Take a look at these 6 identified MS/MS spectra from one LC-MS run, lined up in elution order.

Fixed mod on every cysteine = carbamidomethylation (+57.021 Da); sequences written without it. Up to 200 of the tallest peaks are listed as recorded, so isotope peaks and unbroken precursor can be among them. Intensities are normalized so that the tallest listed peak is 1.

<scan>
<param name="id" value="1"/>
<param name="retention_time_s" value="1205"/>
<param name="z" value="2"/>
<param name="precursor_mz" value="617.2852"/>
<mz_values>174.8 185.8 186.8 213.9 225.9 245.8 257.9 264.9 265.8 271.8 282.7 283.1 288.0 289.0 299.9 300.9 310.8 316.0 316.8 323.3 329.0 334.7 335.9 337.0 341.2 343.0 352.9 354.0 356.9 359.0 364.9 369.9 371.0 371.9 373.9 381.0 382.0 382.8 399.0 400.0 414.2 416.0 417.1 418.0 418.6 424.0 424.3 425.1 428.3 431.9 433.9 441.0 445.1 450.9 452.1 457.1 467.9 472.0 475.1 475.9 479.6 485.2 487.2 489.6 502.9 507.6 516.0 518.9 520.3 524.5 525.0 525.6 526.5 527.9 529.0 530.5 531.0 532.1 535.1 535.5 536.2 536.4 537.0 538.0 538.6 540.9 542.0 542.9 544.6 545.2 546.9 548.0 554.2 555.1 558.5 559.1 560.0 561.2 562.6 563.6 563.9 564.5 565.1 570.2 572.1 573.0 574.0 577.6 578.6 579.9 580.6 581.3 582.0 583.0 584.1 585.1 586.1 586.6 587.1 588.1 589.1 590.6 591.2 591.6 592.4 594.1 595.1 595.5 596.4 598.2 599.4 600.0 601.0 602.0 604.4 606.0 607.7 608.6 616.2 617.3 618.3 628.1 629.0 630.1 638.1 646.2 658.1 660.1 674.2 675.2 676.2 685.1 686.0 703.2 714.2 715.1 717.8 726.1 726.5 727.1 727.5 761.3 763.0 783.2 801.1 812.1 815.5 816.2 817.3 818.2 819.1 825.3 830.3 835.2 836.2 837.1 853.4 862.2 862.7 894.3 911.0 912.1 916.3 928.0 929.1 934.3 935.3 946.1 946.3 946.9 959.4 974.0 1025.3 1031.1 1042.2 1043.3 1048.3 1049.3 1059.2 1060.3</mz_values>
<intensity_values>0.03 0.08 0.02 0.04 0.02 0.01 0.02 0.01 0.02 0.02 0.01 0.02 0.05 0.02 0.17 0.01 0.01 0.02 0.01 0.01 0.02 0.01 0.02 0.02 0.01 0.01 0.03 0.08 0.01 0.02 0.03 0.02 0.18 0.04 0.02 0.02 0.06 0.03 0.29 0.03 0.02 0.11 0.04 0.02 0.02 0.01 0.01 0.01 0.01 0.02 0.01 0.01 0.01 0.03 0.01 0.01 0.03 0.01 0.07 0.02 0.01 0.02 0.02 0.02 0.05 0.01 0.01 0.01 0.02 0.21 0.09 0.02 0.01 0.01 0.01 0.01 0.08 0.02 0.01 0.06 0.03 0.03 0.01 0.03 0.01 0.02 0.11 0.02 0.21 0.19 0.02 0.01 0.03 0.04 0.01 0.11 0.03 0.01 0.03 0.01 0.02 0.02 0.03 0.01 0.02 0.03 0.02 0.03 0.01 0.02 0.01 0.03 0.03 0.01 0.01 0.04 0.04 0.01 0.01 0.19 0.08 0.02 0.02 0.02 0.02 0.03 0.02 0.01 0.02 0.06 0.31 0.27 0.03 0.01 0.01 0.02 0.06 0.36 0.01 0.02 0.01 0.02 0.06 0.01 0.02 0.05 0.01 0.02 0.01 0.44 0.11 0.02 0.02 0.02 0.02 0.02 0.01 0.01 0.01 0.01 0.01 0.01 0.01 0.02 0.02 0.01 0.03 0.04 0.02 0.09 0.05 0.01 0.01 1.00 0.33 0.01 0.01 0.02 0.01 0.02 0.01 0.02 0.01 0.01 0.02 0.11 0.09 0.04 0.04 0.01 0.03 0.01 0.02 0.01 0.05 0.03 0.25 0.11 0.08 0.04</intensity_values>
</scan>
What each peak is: 185.8 b2, 288.0 y2, 299.9 b3, 371.0 a4, 382.0 b4-NH3, 399.0 b4, 400.0 b4 isotope, 416.0 y3, 417.1 y3 isotope, 524.5 y9++, 531.0 y4, 532.1 y4 isotope, 542.0 b5-NH3, 542.9 b5-NH3 isotope, 559.1 b5, 560.0 b5 isotope, 588.1 y5, 589.1 y5 isotope, 608.6 p-H2O++, 629.0 b6-NH3, 630.1 b6-NH3 isotope, 646.2 b6, 675.2 y6, 676.2 y6 isotope, 703.2 b7, 818.2 b8, 819.1 b8 isotope, 835.2 y7, 836.2 y7 isotope, 929.1 b9-NH3, 934.3 y8, 946.3 b9, 1042.2 b10-NH3, 1043.3 b10-NH3 isotope, 1048.3 y9, 1049.3 y9 isotope, 1059.2 b10, 1060.3 b10 isotope
Candidate: GQNVCSGDQIR
Match probability: 0.99

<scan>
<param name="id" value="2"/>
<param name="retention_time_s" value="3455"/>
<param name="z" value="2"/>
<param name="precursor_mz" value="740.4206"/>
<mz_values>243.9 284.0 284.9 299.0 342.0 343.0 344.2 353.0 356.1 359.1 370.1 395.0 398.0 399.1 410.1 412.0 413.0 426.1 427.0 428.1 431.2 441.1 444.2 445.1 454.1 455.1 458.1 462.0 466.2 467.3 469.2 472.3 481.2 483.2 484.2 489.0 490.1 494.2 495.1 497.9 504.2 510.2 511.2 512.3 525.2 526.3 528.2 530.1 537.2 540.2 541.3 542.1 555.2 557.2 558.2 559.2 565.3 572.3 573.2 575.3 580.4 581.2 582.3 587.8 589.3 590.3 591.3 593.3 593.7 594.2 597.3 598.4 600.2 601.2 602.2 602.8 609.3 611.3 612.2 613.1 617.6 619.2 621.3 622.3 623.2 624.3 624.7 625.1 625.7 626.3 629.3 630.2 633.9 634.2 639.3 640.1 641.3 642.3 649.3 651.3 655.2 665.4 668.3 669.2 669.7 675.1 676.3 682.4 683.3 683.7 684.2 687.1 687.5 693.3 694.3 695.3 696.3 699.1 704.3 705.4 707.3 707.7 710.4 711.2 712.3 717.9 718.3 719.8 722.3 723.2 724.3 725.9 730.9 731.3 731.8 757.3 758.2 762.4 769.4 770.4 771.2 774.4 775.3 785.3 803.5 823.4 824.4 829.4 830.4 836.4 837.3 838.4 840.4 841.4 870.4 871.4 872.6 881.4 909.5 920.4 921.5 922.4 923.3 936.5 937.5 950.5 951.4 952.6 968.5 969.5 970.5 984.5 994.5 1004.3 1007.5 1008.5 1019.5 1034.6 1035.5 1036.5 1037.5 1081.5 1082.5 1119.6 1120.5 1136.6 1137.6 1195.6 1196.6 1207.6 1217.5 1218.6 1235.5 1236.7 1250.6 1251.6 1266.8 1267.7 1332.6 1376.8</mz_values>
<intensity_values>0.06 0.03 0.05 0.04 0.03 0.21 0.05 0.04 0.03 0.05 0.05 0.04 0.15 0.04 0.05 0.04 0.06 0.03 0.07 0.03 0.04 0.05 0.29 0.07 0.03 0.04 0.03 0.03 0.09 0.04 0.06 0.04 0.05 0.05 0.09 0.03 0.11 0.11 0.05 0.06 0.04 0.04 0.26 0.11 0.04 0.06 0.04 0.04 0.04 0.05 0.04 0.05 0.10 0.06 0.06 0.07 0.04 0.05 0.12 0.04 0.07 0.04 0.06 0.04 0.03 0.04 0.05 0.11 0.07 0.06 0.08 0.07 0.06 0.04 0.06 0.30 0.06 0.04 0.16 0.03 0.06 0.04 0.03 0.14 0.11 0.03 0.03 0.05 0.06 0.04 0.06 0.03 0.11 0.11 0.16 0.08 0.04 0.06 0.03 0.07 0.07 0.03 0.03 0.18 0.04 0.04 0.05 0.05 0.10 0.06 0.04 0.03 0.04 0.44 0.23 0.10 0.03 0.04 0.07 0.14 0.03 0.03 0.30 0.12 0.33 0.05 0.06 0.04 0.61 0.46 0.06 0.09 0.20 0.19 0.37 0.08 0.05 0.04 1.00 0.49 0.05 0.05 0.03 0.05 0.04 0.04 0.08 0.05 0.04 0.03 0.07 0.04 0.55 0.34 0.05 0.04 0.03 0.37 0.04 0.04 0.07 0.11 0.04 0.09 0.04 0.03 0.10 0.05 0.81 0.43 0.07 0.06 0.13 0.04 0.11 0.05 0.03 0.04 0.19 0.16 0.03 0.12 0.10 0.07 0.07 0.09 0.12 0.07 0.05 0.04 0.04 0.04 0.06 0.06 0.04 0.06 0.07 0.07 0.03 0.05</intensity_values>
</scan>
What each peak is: 343.0 y3, 444.2 y4, 445.1 y4 isotope, 494.2 b5-NH3, 495.1 b5-NH3 isotope, 511.2 b5, 512.3 b5 isotope, 557.2 y5, 611.3 a6, 621.3 b6-H2O, 622.3 b6-NH3, 633.9 y12++, 639.3 b6, 640.1 b6 isotope, 683.3 y13++, 693.3 b7-NH3, 694.3 b7-NH3 isotope, 710.4 b7, 711.2 b7 isotope, 730.9 p-H2O++, 731.8 p-NH3++, 769.4 y7, 770.4 y7 isotope, 823.4 y8-NH3, 840.4 y8, 841.4 y8 isotope, 922.4 b9, 923.3 b9 isotope, 950.5 y9-H2O, 951.4 y9-NH3, 968.5 y9, 969.5 y9 isotope, 1007.5 a10, 1035.5 b10, 1081.5 y10, 1082.5 y10 isotope, 1136.6 b11, 1195.6 y11, 1196.6 y11 isotope
Candidate: IVANIQAPDITPAR selected as M+1
Match probability: 0.99

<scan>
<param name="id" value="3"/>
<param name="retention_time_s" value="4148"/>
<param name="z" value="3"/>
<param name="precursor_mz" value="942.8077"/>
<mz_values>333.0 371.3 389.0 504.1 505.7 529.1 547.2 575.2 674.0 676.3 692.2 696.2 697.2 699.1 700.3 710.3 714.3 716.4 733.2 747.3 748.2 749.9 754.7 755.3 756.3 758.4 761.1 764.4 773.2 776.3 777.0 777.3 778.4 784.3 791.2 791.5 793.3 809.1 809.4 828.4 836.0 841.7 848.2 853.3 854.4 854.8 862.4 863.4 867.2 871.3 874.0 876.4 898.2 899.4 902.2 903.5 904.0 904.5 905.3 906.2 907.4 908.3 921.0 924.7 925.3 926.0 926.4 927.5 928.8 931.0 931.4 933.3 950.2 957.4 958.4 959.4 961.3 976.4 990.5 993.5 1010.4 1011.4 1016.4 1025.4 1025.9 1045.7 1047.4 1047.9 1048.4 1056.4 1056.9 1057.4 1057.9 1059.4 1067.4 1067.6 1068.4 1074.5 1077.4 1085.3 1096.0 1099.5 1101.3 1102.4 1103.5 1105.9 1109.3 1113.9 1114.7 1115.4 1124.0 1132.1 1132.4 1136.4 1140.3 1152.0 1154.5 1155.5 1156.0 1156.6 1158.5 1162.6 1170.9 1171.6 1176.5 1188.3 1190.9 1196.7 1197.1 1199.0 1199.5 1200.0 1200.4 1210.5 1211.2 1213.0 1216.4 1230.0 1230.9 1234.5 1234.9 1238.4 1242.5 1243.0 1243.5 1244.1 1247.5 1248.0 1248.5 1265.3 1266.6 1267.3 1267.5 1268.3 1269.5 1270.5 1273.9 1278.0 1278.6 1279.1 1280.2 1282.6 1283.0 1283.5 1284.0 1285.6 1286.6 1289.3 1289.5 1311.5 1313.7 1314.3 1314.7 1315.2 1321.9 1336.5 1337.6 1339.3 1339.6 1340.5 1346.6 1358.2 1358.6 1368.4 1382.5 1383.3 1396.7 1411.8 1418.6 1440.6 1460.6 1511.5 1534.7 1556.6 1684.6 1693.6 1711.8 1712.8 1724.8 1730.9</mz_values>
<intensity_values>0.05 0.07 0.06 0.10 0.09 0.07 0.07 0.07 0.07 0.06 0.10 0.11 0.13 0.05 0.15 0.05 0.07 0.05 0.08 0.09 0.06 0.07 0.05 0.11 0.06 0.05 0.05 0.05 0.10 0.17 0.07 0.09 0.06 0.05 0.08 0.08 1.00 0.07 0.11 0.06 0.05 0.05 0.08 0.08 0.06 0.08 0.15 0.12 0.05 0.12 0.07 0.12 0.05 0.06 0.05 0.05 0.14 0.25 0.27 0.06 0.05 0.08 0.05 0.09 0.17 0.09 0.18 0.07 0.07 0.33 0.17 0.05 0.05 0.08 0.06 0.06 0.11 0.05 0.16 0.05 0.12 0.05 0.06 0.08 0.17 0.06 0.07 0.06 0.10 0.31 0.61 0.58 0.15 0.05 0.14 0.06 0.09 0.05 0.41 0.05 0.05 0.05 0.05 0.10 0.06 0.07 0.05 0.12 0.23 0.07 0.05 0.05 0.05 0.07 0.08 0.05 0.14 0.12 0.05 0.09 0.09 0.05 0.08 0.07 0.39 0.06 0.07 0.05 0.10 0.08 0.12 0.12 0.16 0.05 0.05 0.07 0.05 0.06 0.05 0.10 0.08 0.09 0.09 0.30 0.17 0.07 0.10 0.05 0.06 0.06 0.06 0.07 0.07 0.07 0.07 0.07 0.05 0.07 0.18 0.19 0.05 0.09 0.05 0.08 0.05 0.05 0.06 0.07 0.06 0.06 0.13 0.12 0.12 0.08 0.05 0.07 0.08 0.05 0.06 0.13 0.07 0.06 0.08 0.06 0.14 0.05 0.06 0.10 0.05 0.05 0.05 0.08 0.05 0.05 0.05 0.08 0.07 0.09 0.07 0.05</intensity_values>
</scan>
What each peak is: 547.2 y4, 696.2 b8-H2O, 697.2 b8-NH3, 714.3 b8, 776.3 y7, 793.3 b9-H2O, 862.4 y17++, 904.5 y9, 926.4 y18++, 957.4 b10-NH3, 958.4 b10-NH3 isotope, 961.3 b19++, 1025.9 b21++, 1056.9 y20++, 1067.4 y10, 1102.4 b11, 1103.5 b11 isotope, 1113.9 y21++, 1154.5 y11, 1155.5 y11 isotope, 1170.9 y22++, 1199.5 b12, 1243.0 y24++, 1247.5 b26++, 1278.6 y25++, 1282.6 y12, 1286.6 b13, 1313.7 y26++
Candidate: QAAASGLDPYKPSSGIQSYGAGTALTWK selected as M+1
Match probability: 0.98

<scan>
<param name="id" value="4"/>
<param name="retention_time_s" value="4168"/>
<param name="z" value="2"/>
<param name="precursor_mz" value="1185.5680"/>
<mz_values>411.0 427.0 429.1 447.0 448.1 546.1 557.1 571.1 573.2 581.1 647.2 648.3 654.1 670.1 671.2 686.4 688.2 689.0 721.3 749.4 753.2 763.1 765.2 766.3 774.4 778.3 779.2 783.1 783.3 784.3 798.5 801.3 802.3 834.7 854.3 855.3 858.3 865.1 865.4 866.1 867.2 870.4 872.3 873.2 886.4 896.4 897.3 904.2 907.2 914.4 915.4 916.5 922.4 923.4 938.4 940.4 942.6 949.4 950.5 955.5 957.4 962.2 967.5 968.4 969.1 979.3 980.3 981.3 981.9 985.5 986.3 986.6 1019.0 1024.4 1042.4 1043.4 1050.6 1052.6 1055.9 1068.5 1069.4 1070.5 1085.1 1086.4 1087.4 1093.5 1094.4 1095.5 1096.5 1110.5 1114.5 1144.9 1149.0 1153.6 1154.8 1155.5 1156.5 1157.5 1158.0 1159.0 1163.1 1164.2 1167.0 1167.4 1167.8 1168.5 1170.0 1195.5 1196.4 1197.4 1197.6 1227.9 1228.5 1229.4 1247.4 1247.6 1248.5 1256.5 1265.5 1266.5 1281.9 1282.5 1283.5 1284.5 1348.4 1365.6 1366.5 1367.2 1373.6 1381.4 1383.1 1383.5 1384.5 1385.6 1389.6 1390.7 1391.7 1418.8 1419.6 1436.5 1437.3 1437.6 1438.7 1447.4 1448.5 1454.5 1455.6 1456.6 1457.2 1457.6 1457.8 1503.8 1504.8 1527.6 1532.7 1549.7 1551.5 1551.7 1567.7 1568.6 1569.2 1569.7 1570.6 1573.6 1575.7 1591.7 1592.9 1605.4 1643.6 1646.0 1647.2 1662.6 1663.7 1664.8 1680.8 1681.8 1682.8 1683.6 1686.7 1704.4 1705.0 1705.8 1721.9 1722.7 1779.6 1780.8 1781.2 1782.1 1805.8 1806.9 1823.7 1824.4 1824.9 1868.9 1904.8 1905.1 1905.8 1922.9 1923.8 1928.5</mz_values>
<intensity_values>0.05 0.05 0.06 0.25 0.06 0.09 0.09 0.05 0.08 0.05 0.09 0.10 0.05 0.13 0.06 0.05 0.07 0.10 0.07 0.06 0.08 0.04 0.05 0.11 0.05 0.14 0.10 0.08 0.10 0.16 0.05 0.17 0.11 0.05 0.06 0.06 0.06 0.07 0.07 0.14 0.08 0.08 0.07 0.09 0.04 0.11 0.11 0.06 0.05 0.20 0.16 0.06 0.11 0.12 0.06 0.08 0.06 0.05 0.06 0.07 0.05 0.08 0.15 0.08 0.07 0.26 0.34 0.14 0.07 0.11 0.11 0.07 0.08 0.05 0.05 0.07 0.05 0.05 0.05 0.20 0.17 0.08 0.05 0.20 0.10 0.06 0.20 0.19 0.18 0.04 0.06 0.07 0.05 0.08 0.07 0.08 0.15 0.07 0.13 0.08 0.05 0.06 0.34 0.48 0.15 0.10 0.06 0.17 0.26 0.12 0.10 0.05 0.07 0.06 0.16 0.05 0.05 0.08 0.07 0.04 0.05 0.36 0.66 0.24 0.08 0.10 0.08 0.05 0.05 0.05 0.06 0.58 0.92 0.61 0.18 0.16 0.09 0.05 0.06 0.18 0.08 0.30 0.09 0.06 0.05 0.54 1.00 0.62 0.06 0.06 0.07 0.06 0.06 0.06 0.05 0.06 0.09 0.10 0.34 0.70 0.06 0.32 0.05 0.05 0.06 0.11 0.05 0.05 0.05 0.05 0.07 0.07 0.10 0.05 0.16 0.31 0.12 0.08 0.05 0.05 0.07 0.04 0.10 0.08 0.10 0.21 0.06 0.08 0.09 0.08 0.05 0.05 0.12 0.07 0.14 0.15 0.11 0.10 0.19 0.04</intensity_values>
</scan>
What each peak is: 447.0 y4, 448.1 y4 isotope, 546.1 y5, 571.1 b6-H2O, 647.2 y6, 670.1 b7-H2O, 671.2 b7-H2O isotope, 688.2 b7, 778.3 y7, 783.3 b8-H2O, 784.3 y16++ or b8-NH3, 801.3 b8, 802.3 b8 isotope, 865.4 y8, 886.4 a9, 896.4 b9-H2O, 914.4 b9, 922.4 y9, 957.4 a10, 967.5 b10-H2O, 968.4 b10-H2O isotope, 979.3 y10, 985.5 b10, 1068.5 b11-H2O, 1069.4 b11-H2O isotope, 1086.4 b11, 1087.4 b11 isotope, 1094.4 y11, 1155.5 b12-H2O, 1195.5 y12, 1256.5 b13-H2O, 1265.5 y13-NH3, 1266.5 y13-NH3 isotope, 1282.5 y13, 1365.6 y14-H2O, 1383.5 y14, 1389.6 b14, 1390.7 b14 isotope, 1454.5 y15, 1503.8 b16, 1504.8 b16 isotope, 1549.7 y16-H2O, 1567.7 y16, 1663.7 y17-NH3, 1664.8 y17-NH3 isotope, 1680.8 y17, 1721.9 b18, 1779.6 y18
Candidate: LSDGSEVLLATSTDGGSMTVQSGR selected as M+2
Match probability: 0.95

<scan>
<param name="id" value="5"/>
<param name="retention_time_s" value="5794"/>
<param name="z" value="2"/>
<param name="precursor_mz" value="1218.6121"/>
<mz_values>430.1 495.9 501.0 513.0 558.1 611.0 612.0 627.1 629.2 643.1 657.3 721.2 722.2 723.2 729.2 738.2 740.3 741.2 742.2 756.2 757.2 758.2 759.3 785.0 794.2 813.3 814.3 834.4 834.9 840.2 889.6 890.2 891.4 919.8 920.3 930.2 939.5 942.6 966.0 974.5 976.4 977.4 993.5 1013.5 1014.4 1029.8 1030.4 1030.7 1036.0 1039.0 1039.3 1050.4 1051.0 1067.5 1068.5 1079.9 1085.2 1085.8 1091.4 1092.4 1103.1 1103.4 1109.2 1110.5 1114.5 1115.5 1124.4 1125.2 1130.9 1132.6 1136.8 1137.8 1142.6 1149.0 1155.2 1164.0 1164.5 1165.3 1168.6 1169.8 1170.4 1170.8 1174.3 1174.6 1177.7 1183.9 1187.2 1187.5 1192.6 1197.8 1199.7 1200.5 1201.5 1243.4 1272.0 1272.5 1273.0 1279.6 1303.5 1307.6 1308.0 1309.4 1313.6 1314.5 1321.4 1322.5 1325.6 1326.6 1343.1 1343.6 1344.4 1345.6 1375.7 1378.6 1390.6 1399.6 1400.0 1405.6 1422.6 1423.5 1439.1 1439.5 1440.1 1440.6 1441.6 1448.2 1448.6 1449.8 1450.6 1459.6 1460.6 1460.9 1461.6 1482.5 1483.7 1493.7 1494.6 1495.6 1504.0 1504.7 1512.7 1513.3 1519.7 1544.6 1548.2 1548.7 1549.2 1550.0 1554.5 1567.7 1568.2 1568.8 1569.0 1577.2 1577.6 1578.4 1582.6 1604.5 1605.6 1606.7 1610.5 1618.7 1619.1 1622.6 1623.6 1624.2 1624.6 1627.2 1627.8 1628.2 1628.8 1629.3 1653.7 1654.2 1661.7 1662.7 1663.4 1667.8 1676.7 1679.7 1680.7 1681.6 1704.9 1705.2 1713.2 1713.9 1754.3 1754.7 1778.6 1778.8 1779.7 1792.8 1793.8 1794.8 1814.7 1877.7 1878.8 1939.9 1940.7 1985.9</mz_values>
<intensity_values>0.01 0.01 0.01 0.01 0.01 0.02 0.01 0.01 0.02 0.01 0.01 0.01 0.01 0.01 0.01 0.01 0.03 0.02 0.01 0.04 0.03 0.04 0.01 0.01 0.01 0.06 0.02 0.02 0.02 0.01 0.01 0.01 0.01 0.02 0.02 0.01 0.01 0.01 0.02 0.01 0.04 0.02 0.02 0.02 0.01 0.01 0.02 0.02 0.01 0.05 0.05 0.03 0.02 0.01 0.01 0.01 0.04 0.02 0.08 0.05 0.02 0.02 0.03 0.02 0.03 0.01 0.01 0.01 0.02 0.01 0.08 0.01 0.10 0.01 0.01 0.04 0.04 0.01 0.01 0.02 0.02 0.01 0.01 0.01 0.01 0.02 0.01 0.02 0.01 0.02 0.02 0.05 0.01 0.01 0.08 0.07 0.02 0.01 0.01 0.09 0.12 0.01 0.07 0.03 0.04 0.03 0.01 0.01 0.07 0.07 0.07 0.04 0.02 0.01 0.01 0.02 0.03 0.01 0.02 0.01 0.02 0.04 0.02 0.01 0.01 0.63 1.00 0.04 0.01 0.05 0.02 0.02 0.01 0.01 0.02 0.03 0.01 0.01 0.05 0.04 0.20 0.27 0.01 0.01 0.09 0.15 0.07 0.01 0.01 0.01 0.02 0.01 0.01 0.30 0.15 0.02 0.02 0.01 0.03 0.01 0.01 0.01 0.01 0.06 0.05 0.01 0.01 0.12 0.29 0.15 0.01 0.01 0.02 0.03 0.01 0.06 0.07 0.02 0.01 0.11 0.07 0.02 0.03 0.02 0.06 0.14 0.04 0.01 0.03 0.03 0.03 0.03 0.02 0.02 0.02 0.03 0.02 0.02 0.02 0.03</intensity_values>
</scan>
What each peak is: 756.2 b7, 757.2 b7 isotope, 976.4 b9, 977.4 b9 isotope, 1091.4 b10, 1092.4 b10 isotope, 1114.5 y11, 1115.5 y11 isotope, 1164.5 a11, 1321.4 b12, 1322.5 b12 isotope, 1422.6 b13, 1423.5 b13 isotope, 1459.6 y14, 1460.6 y14 isotope, 1493.7 b14, 1494.6 b14 isotope, 1679.7 y16 or b16, 1778.8 b17, 1779.7 b17 isotope, 1792.8 y17, 1793.8 y17 isotope, 1877.7 b18, 1878.8 b18 isotope
Candidate: HGATEFLGYDTETAEGVVQAIVK selected as M+1
Match probability: 0.85
Alternatives: other 0.15

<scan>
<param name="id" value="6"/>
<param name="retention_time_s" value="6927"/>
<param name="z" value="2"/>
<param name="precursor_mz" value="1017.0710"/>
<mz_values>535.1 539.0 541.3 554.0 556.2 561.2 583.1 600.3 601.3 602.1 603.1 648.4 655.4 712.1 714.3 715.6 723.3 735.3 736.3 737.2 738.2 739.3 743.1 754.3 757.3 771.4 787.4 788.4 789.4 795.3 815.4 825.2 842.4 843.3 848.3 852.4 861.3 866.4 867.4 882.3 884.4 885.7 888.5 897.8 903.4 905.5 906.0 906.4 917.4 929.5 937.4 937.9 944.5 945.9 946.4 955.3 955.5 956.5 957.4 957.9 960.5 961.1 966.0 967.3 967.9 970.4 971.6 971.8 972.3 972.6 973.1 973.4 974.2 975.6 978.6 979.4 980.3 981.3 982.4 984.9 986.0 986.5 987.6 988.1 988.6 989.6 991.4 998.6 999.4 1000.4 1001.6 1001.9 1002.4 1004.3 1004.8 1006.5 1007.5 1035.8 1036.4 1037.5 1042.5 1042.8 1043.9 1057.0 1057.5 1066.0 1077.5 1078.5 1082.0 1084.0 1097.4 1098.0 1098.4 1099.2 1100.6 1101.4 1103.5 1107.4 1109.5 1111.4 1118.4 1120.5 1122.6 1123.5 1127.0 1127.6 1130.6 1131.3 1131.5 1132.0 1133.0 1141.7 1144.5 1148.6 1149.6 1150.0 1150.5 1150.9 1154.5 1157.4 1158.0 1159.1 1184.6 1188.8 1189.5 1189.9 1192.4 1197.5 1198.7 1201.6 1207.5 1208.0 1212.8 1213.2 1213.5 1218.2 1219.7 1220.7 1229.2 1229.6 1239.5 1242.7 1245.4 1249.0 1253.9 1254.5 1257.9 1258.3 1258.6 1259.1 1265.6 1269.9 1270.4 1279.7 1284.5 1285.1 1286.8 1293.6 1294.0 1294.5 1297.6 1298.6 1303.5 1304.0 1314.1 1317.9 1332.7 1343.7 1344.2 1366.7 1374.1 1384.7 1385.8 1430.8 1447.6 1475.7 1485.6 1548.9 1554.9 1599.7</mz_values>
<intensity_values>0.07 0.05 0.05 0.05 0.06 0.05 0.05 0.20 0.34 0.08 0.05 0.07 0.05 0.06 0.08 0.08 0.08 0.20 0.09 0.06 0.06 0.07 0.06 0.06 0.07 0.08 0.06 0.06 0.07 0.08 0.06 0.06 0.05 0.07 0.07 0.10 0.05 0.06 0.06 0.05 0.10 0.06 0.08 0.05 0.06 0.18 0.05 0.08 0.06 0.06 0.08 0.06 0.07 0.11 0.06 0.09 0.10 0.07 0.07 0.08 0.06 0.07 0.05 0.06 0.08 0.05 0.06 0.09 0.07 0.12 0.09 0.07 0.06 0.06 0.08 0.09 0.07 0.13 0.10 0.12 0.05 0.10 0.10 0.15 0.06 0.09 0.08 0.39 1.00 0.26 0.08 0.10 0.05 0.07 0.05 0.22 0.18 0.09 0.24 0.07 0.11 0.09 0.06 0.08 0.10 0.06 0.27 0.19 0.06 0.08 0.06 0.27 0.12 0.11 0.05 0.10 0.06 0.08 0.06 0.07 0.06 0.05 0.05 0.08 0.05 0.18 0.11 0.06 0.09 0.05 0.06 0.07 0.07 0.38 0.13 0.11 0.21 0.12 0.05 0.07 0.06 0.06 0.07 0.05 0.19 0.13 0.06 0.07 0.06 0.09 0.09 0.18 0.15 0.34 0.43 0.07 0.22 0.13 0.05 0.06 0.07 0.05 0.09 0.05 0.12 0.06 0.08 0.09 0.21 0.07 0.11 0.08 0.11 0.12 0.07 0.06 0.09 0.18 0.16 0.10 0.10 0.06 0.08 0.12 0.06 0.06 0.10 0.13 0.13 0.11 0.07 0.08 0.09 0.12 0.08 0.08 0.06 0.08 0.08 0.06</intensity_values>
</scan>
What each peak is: 601.3 y13-H2O++, 648.4 y6, 735.3 y7, 736.3 y7 isotope, 866.4 b9-H2O, 884.4 b9, 905.5 y9, 937.4 b10-H2O, 955.5 b10, 956.5 b10 isotope, 1006.5 y10, 1077.5 y11, 1078.5 y11 isotope, 1127.6 b12, 1130.6 y12-H2O, 1148.6 y12, 1149.6 y12 isotope, 1184.6 b13, 1201.6 y13-H2O, 1219.7 y13, 1220.7 y13 isotope, 1279.7 b14-H2O, 1297.6 b14, 1298.6 b14 isotope, 1332.7 y14, 1366.7 b15-H2O, 1384.7 b15, 1447.6 y15, 1554.9 b17
Candidate: LGITVTDLAAATGISLGMLSK selected as M+1
Match probability: 0.99

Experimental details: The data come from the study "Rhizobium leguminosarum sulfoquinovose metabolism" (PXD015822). The sample derives from Rhizobium cf. leguminosarum. Whole-cell lysates in SDS buffer, acetone precipitation, urea/thiourea resuspension, TCEP reduction, chloroacetamide alkylation, overnight trypsin digestion, C18 StageTip cleanup; label-free DDA on LTQ Orbitrap Elite. Sample details: material: whole cell lysate; treatment: sulfoquinovose. Enzyme: trypsin. Instrument: LTQ Orbitrap Elite; fragmentation: CID. Low-resolution MS/MS; allow 0.5 m/z on fragment masses.